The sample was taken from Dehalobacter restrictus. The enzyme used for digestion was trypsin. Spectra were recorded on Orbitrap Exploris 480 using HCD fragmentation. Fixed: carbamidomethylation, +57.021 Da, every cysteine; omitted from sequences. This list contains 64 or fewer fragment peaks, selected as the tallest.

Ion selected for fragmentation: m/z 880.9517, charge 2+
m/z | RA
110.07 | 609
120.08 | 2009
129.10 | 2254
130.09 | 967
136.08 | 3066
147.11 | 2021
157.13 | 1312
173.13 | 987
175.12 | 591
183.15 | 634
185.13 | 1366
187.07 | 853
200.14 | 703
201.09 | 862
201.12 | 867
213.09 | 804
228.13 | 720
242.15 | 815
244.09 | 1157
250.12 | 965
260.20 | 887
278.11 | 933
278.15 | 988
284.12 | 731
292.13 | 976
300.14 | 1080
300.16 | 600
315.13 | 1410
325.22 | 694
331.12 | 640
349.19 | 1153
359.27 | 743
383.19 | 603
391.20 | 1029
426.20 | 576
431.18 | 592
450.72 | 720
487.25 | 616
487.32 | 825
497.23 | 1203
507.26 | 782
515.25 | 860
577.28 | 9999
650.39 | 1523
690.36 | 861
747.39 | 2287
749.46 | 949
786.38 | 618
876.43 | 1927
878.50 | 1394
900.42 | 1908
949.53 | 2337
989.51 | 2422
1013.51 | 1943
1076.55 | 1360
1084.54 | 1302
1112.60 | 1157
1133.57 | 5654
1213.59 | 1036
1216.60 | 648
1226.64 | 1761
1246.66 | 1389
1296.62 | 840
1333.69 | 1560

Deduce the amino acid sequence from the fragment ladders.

The precursor m/z of 880.9517 at charge 2+ translates to a neutral mass of 1759.889 Da.

With water plus a proton (19.018) as the starting point, the y ladder from the C-terminus reads:
y1 147.11: +128.09 = K
y2 278.15: +131.04 = M
y3 349.19: +71.04 = A
y5 577.28: +228.09 = possibly M + P, or N + N
y6 690.36: +113.08 = L/I
y7 747.39: +57.03 = G
y8 876.43: +129.04 = E
y9 989.51: +113.08 = L/I
y10 1076.55: +87.04 = S
y11 1133.57: +57.02 = G
y12 1246.66: +113.09 = L/I
y13 1333.69: +87.03 = S
MH+ - last y ion: 427.21 = an unread stretch

The b ladder begins at 1.007 (a proton) and is read from the N-terminus:
b2 185.13: +184.12 = possibly A + L/I
b3 242.15: +57.02 = G
b? 515.25: +273.10 = possibly C(+57.02) + L/I, or S + W

Given the precursor mass, the b ion at 242.15 and the y ion at 1333.69 break bonds that are 186.06 apart: possibly W, or A + D, or E + G

That gives [184.12 Da]G[186.06 Da]SLGSLEGL[228.09 Da]AMK; these steps do not settle the rest. Read L as L or I.

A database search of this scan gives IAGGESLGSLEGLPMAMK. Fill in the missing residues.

184.12 Da is IA, whose residues add up to 184.121.
186.06 Da is GE, whose residues add up to 186.064.
228.09 Da is PM, whose residues add up to 228.093.
Whole peptide: calculated 1759.885 Da, measured 1759.889.

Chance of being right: 99%
Fragment assignments: 129.10 [y(1)-H2O+]; 130.09 [y(1)-NH3+]; 147.11 [y(1)+]; 157.13 [a(2)+]; 173.13 [internal SL-CO]; 185.13 [b(2)+]; 187.07 [internal GE]; 201.12 [internal SL]; 242.15 [b(3)+]; 244.09 [internal GGE]; 278.15 [y(2)+]; 300.14 [internal PMA]; 300.16 [internal LEG]; 315.13 [internal AGGE]; 331.12 [internal GGES]; 349.19 [y(3)+]; 431.18 [internal PMAM]; 487.25 [a(6)+]; 497.23 [b(6)-H2O+]; 515.25 [b(6)+]; 577.28 [y(5)+]; 690.36 [y(6)+]; 747.39 [y(7)+]; 876.43 [y(8)+]; 989.51 [y(9)+]; 1076.55 [y(10)+]; 1133.57 [y(11)+]; 1246.66 [y(12)+]; 1333.69 [y(13)+]